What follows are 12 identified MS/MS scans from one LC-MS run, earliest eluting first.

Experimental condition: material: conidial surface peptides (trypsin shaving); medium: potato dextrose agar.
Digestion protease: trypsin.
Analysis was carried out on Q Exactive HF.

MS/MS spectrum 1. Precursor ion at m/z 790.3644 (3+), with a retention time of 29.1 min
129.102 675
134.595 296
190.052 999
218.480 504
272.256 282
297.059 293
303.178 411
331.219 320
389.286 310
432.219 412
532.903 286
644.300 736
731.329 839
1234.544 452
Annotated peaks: 303.178 y2, 432.219 y3, 644.300 y5, 731.329 y6, 1234.544 y11, 190.052 b1
Top hit: (+42.01)-M(+15.99)NPHQQNKVDTSSLSPDEQR (confidence 0.90)
Formula: C95H153N31O38S

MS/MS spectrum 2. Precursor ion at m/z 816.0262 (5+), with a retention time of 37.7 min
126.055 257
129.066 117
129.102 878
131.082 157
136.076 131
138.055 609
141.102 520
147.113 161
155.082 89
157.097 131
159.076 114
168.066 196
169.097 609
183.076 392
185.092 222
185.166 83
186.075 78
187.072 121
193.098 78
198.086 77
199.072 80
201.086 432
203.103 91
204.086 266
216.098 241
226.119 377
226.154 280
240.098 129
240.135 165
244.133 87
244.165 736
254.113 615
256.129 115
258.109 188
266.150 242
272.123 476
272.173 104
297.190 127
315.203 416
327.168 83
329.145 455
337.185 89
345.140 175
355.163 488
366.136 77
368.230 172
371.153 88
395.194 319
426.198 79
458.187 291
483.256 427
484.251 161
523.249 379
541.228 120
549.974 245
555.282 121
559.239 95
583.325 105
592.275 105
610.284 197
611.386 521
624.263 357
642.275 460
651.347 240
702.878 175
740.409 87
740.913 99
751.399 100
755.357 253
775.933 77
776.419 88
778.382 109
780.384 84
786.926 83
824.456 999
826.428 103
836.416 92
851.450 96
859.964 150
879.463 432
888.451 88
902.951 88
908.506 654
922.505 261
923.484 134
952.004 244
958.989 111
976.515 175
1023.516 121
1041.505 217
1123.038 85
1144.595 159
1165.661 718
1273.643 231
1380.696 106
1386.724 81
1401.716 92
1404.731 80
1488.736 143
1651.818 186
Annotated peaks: 147.113 y1, 244.165 y2, 315.203 y3, 611.386 y6, 1165.661 y11, 583.325 y11 2+, 740.409 y14 2+, 775.933 y15 2+, 824.456 y16 2+, 549.974 y16 3+, 859.964 y17 2+, 908.506 y18 2+, 952.004 y19 2+, 201.086 b2, 272.123 b3, 329.145 b4, 458.187 b5, 559.239 b6, 1380.696 b13, 1651.818 b16, 826.428 b16 2+, 923.484 b18 2+, 958.989 b19 2+, 1023.516 b20 2+, 129.102 y1-H2O, 226.154 y2-H2O, 297.190 y3-H2O, 851.450 y17-NH3 2+, 183.076 b2-H2O, 254.113 b3-H2O, 541.228 b6-H2O, 642.275 b7-H2O, 755.357 b8-H2O, 244.133 a3, 129.066 int AG, 131.082 int SA-CO, 141.102 int AP-CO, 157.097 int SP-CO, 159.076 int SA, 169.097 int AP, 185.092 int SP, 187.072 int GE, 198.086 int QS-H2O, 203.103 int TT, 216.098 int QS, 226.119 int PAG, 240.098 int EQ-H2O, 240.135 int AAP, 256.129 int SPA, 258.109 int EQ, 266.150 int APP, 337.185 int AAPP, 345.140 int EQS, 355.163 int PAGE, 368.230 int PAKA, 395.194 int PPAE, 426.198 int PAEQ, 483.256 int PAGEK, 523.249 int PPAEQ, 610.284 int PPAEQS, 740.913 y14 2+ iso1
Top hit: (+42.01)-ASAGETTLPERPKEAAPPAEQSPAPAGEKPAEEKPAKAPK (confidence 0.99)
Formula: C177H287N49O61

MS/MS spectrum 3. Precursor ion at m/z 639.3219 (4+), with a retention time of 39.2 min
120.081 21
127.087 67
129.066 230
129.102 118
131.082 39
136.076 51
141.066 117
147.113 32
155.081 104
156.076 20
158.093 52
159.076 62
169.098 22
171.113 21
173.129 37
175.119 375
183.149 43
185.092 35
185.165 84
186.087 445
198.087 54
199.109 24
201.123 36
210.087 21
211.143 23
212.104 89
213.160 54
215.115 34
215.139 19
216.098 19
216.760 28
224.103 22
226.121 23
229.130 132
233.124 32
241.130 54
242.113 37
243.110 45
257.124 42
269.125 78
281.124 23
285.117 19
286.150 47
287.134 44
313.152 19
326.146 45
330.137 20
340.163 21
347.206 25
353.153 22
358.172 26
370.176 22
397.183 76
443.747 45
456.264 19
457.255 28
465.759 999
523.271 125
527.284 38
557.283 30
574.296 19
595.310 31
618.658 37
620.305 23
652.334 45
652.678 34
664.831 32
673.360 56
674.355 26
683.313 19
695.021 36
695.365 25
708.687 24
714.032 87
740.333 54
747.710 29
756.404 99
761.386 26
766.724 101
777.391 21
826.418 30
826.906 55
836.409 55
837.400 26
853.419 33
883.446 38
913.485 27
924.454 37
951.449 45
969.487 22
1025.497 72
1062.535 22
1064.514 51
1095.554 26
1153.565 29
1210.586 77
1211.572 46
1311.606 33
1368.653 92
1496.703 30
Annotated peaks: 175.119 y1, 574.296 y5, 673.360 y6, 465.759 y8 2+, 523.271 y9 2+, 664.831 y12 2+, 557.283 y16 3+, 618.658 y18 3+, 652.334 y19 3+, 695.021 y20 3+, 714.032 y21 3+, 747.710 y22 3+, 766.724 y23 3+, 129.066 b2, 186.087 b3, 257.124 b4, 330.137 y3-NH3, 913.485 y8-NH3, 826.418 y16-H2O 2+, 826.906 y16-NH3 2+, 883.446 y17-NH3 2+, 969.487 y19-NH3 2+, 397.183 b6-H2O, 683.313 b9-H2O, 924.454 b12-H2O, 1095.554 b24-H2O 2+, 158.093 a3, 229.130 a4, 131.082 int GT-CO, 141.066 int GT-H2O, 159.076 int GT, 169.098 int PA, 171.113 int LG, 198.087 int GTG-H2O, 216.098 int GTG, 269.125 int TGQ-H2O, 287.134 int TGQ, 358.172 int GQTA
Top hit: GAGAGTGQTALGAGRPADDTRVNLGDR (confidence 0.99)
Formula: C102H172N38O39

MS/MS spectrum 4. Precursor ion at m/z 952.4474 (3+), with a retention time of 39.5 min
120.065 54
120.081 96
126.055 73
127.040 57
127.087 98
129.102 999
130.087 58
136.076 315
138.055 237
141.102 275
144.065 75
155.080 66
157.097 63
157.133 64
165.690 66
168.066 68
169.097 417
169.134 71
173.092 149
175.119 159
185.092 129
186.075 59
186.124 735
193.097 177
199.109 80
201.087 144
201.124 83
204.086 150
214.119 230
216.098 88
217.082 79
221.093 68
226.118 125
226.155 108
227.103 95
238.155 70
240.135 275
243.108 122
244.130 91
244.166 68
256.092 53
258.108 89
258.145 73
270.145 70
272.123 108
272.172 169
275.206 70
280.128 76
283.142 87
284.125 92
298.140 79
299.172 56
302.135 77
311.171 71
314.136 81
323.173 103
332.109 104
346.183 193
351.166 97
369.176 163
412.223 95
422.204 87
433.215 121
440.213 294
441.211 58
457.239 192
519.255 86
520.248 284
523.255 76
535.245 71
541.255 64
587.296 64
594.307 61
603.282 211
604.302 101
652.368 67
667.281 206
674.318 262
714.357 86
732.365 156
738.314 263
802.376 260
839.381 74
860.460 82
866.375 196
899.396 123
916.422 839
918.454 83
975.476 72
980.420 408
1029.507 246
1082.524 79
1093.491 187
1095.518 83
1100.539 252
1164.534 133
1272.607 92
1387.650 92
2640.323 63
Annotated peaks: 175.119 y1, 346.183 y3, 433.215 y4, 520.248 y5, 667.281 y6, 738.314 y7, 866.375 y8, 980.420 y9, 1093.491 y10, 1164.534 y11, 214.119 b2, 457.239 b4, 604.302 b5, 732.365 b7, 860.460 b8, 603.282 y6-CH4SO, 674.318 y7-CH4SO, 916.422 y9-CH4SO, 1029.507 y10-CH4SO, 1100.539 y11-CH4SO, 440.213 b4-NH3, 714.357 b7-H2O, 1272.607 b13-NH3, 1387.650 b14-NH3, 802.376 b16-NH3 2+, 186.124 a2, 226.118 int TAA-H2O, 240.135 int GVT-H2O, 244.130 int TAA, 258.145 int GVT, 272.123 int DGV, 299.172 int AIN, 332.109 int TDD, 120.081 imm(F)
Top hit: NVKDFGAKGDGVTDDTAAINQAM(+15.99)SSGNR (confidence 0.99)
Formula: C115H187N37O46S

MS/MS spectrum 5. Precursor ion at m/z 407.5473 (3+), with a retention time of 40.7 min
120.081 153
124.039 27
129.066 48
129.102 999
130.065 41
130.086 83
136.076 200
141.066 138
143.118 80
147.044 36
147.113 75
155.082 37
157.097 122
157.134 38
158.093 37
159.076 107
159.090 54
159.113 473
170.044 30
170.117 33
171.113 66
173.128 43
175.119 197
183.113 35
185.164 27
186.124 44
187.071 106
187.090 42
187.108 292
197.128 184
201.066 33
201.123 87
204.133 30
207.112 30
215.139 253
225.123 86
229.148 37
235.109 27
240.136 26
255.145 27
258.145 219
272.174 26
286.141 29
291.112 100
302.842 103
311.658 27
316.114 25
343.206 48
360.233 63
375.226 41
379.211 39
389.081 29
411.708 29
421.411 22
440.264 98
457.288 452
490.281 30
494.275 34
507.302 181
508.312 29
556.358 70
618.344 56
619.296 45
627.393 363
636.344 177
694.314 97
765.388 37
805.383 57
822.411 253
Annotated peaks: 147.113 y1, 204.133 y2, 360.233 y3, 507.302 y4, 636.344 y5, 765.388 y6, 822.411 y7, 411.708 y7 2+, 157.097 b2, 286.141 b3, 130.086 y1-NH3, 186.124 y2-H2O, 187.108 y2-NH3, 343.206 y3-NH3, 490.281 y4-NH3, 805.383 y7-NH3, 129.102 a2, 258.145 a3, 143.118 int LG-CO, 159.076 int GE-CO, 171.113 int LG, 187.071 int GE, 316.114 int GEE, 120.081 imm(F)
Top hit: GVELGEEFRGK (confidence 0.99)
Formula: C53H85N15O18

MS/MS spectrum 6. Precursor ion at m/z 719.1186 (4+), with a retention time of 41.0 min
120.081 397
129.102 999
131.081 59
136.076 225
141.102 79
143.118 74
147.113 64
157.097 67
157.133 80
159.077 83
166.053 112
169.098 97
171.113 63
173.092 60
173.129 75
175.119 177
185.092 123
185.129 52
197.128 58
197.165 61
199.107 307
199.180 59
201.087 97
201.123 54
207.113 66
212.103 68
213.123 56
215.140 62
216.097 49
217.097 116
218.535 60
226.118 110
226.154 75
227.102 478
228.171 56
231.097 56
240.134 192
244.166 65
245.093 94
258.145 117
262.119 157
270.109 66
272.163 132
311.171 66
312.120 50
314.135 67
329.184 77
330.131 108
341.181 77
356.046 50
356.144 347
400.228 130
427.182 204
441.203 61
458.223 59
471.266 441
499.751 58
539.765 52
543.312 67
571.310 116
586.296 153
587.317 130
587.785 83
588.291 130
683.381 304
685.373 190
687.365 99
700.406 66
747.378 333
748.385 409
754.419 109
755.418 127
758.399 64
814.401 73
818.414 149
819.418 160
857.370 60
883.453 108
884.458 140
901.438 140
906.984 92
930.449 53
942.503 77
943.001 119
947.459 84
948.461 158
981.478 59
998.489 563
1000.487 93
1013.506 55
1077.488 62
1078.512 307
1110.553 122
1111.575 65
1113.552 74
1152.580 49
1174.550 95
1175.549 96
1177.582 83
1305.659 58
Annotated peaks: 175.119 y1, 400.228 y4, 471.266 y5, 586.296 y6, 685.373 y7, 814.401 y8, 901.438 y9, 998.489 y10, 499.751 y10 2+, 258.145 b2, 329.184 b3, 458.223 b4, 571.310 b5, 687.365 b19 3+, 981.478 y10-NH3, 240.134 b2-H2O, 311.171 b3-H2O, 441.203 b4-NH3, 748.385 b7-NH3, 758.399 b14-H2O 2+, 543.312 a5, 226.118 int PAG, 270.109 int GPD, 312.120 int EAE-H2O, 314.135 int PSE, 330.131 int EAE
Top hit: KEAEIPPERETVGPDVKPSEVDAPAGR (confidence 0.90)
Formula: C123H201N35O44

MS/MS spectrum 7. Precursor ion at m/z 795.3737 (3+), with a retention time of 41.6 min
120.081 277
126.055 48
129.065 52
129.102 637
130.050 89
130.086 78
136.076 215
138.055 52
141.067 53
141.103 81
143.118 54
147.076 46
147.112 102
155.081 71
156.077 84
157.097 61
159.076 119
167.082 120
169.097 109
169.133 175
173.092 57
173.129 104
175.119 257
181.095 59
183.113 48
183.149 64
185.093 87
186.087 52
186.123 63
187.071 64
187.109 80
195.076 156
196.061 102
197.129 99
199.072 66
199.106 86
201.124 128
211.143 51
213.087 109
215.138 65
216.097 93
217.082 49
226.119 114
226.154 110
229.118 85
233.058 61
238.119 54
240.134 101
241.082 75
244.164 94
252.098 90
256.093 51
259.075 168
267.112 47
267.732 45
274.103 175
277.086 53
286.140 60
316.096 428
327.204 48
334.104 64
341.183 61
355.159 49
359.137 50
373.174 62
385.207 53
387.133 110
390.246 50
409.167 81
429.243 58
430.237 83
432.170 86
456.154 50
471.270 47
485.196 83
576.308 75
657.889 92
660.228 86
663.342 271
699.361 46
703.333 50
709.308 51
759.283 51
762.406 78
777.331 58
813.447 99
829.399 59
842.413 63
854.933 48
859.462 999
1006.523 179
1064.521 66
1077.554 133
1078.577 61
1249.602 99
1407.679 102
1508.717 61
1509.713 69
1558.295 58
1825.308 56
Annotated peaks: 175.119 y1, 390.246 y3, 576.308 y5, 663.342 y6, 762.406 y7, 859.462 y8, 430.237 y8 2+, 1006.523 y9, 1077.554 y10, 1249.602 y12, 1407.679 y14, 1508.717 y15, 277.086 b2, 334.104 b3, 213.087 b2-CH4SO, 259.075 b2-H2O, 316.096 b3-H2O, 387.133 b4-H2O, 485.196 b6-CH4SO, 660.228 b7-H2O, 759.283 b8-H2O, 216.097 int GAS, 256.093 int SGE-H2O, 274.103 int SGE, 286.140 int GEV, 341.183 int PVSG, 385.207 int GEVV, 120.081 imm(F), 1509.713 y15 iso1
Top hit: EM(+15.99)GASGEVVTGTGDAFPVSGESKR (confidence 0.99)
Formula: C98H158N28O39S

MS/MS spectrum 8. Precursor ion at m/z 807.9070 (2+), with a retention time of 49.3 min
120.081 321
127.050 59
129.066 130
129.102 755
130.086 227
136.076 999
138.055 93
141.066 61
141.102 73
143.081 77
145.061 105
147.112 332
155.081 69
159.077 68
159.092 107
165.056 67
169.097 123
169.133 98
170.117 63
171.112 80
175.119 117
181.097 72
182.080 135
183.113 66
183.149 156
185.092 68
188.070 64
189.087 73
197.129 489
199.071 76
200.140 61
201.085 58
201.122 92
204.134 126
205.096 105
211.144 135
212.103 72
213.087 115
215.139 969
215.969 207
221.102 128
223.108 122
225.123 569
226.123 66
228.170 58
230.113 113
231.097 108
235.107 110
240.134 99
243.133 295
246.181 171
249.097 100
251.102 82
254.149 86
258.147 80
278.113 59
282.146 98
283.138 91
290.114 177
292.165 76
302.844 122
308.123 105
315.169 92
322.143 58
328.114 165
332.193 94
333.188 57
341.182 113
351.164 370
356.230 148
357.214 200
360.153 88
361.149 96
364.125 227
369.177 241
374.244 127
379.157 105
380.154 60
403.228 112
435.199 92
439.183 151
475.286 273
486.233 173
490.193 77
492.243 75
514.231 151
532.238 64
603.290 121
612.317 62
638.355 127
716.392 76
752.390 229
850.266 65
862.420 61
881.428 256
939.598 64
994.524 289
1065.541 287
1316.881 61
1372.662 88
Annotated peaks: 147.112 y1, 246.181 y2, 374.244 y3, 475.286 y4, 638.355 y5, 752.390 y6, 881.428 y7, 994.524 y8, 1065.541 y9, 1372.662 y12, 243.133 b2, 129.102 y1-H2O, 130.086 y1-NH3, 228.170 y2-H2O, 356.230 y3-H2O, 357.214 y3-NH3, 225.123 b2-H2O, 282.146 b3-H2O, 369.177 b4-H2O, 532.238 b5-H2O, 215.139 a2, 290.114 int GSY-H2O, 308.123 int GSY, 492.243 int YTQV, 136.076 imm(Y)
Top hit: ELGSYALENYTQVK (confidence 0.99)
Formula: C72H111N17O25

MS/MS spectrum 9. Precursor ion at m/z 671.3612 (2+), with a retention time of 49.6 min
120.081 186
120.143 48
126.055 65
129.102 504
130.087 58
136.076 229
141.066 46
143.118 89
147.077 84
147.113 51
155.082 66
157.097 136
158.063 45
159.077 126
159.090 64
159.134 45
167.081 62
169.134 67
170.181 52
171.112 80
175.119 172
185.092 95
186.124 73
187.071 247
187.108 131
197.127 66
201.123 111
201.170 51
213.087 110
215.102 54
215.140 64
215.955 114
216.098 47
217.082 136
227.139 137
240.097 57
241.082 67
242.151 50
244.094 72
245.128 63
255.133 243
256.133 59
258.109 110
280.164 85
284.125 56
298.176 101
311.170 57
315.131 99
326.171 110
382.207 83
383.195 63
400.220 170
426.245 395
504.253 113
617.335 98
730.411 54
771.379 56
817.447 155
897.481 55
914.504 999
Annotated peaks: 175.119 y1, 504.253 y4, 617.335 y5, 730.411 y6, 817.447 y7, 914.504 y8, 187.071 b2, 258.109 b3, 315.131 b4, 400.220 y7-H2O 2+, 897.481 y8-NH3, 240.097 b3-H2O, 159.077 a2, 242.151 int AGL, 280.164 int LPS-H2O, 298.176 int LPS
Top hit: GEAGLPSLLSNQR (confidence 0.99)
Formula: C56H96N18O20

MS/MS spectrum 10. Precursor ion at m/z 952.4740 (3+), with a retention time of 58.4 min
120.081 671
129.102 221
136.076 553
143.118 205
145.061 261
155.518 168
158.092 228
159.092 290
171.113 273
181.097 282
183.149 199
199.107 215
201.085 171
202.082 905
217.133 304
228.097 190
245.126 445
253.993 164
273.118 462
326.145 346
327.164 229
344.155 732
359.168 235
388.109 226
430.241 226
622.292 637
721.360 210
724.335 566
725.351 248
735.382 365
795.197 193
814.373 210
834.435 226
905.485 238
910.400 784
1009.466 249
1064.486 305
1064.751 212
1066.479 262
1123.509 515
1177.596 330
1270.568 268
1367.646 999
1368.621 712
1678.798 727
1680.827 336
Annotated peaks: 724.335 y7, 910.400 y9, 1009.466 y10, 1066.479 y11, 1123.509 y12, 1270.568 y13, 1367.646 y14, 1678.798 y17, 145.061 b2, 202.082 b3, 273.118 b4, 344.155 b5, 814.373 b10, 1177.596 b13, 158.092 y1-NH3, 326.145 b5-H2O, 245.126 a4, 143.118 int AV-CO, 171.113 int AV, 181.097 int PT-H2O, 199.107 int PT, 359.168 int PFGG, 120.081 imm(F), 136.076 imm(Y)
Top hit: SGGAAVNDAALHIPTLPFGGVGESGNGAYR (confidence 0.90)
Formula: C124H191N37O41

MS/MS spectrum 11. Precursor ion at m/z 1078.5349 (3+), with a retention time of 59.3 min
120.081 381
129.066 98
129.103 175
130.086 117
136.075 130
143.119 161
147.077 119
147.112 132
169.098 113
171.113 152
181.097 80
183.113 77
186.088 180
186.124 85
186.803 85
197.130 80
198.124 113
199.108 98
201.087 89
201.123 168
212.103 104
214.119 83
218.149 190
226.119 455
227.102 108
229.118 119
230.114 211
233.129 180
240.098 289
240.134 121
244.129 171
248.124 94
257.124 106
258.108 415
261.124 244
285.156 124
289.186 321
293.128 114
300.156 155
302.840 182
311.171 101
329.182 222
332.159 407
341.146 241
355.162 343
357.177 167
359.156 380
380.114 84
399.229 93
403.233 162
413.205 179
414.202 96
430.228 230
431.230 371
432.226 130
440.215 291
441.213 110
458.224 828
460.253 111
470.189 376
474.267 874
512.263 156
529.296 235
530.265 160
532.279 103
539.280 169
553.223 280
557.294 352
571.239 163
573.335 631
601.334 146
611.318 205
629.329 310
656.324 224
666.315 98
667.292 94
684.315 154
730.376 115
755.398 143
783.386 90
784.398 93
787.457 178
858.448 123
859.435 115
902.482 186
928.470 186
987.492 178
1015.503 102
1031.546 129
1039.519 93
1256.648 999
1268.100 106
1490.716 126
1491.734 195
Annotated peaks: 147.112 y1, 218.149 y2, 289.186 y3, 474.267 y5, 573.335 y6, 787.457 y8, 902.482 y9, 1031.546 y10, 1256.648 y12, 201.123 b2, 329.182 b4, 458.224 b5, 557.294 b6, 755.398 b8, 1015.503 b10, 129.103 y1-H2O, 130.086 y1-NH3, 987.492 y18-H2O 2+, 183.113 b2-H2O, 240.134 b3-H2O, 311.171 b4-H2O, 440.215 b5-H2O, 539.280 b6-H2O, 430.228 a5, 529.296 a6, 212.103 int TGA-H2O, 230.114 int TGA, 240.098 int GAE-H2O, 257.124 int GQA, 258.108 int GAE, 285.156 int VGQ, 300.156 int AEV, 332.159 int PYA, 355.162 int PQE, 357.177 int GAEV, 359.156 int TGAE, 431.230 int PYAV, 470.189 int PQED, 571.239 int PQEDT, 601.334 int PYAVGL, 629.329 int PTPYAV, 684.315 int PQEDTI, 120.081 imm(F), 136.075 imm(Y)
Top hit: VTGAEVPTPYAVGLEQMSFPQEDTIVGQAAK (confidence 0.99)
Formula: C143H225N35O48S

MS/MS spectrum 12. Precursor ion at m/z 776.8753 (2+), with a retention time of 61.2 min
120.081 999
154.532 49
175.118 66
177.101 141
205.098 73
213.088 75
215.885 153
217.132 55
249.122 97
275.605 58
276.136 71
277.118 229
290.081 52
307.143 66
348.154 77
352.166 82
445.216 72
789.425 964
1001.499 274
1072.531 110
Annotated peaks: 175.118 y1, 789.425 y7, 1001.499 y9, 1072.531 y10, 205.098 b2, 352.166 b3, 177.101 a2, 213.088 int PD, 249.122 int FE-CO, 277.118 int FE, 348.154 int FEA, 120.081 imm(F)
Top hit: GFFEAPDPFAEVAR (confidence 0.90)
Formula: C73H101N17O21